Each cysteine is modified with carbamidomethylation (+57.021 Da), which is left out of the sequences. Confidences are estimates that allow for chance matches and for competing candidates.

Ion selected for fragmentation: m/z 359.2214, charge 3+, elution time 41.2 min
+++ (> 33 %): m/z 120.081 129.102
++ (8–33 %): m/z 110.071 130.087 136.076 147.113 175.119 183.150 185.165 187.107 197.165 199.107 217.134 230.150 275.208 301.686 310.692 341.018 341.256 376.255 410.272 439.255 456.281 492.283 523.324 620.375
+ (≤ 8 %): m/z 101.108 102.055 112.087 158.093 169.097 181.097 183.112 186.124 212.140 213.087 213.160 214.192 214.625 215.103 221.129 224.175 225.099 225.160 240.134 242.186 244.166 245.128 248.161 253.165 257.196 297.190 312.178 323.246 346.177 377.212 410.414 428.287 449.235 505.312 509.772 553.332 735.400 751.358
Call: KIVDPFTKK, very strong
Chemical formula: C51H86N12O13; Calculated mass: 1074.6437 Da; Explained intensity: 73%; Cleavages seen: 7 of 8; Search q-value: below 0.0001; Measured neutral mass: 1074.642 Da; Stretches of unproven order: K1-I2
Peak identities: 147.113 = y1, 275.208 = y2, 376.255 = y3, 523.324 = y4, 620.375 = y5, 310.692 = y5^2+, 735.400 = y6, 242.186 = b2, 341.256 = b3, 456.281 = b4, 553.332 = b5, 129.102 = y1-H2O, 130.087 = y1-NH3, 257.196 = y2-H2O, 505.312 = y4-H2O, 301.686 = y5-H2O^2+, 224.175 = b2-H2O, 225.160 = b2-NH3, 323.246 = b3-H2O, 439.255 = b4-NH3, 101.108 = a1, 214.192 = a2, 428.287 = a4, 185.165 = int(IV-CO), 187.107 = int(VD-CO), 212.140 = int(TK-H2O), 213.087 = int(DP), 213.160 = int(IV), 215.103 = int(VD), 217.134 = int(PF-CO), 230.150 = int(TK), 245.128 = int(PF), 346.177 = int(PFT), 120.081 = immonium F

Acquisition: The biological source of the sample is Dreissena rostriformis bugensis. Digestive gland lysed in urea/thiourea/CHAPS buffer, sonicated, reduced, alkylated and trypsin-digested in solution; nano-LC on PepMap C18 (50 cm) with 170 min gradient; Q Exactive HF-X data-dependent acquisition, top 15. Sample details: material: digestive gland. Protein digestion was performed with trypsin. Note that the instrument was Q Exactive HF-X.